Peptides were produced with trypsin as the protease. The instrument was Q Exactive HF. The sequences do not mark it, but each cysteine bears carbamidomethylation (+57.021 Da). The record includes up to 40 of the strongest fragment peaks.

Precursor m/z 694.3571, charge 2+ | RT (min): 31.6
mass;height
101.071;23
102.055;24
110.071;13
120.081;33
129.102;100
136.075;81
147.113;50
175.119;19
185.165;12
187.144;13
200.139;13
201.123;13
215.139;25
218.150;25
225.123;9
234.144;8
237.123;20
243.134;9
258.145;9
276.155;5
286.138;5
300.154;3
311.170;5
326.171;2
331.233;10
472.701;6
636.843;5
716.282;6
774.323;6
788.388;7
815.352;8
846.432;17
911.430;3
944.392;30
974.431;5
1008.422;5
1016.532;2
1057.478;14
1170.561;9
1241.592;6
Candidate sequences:
  ELESICN(deam)PIIAK [65%]
  anything else [35%]
Fragment matches:
ion	m/z
y1	147.113
y2	218.150
y3	331.233
y9	1016.532
b2	243.134
b8	944.392
b9	1057.478
b10	1170.561
b11	1241.592
y1-H2O	129.102
y2-H2O	200.139
y2-NH3	201.123
b2-H2O	225.123
a1	102.055
a2	215.139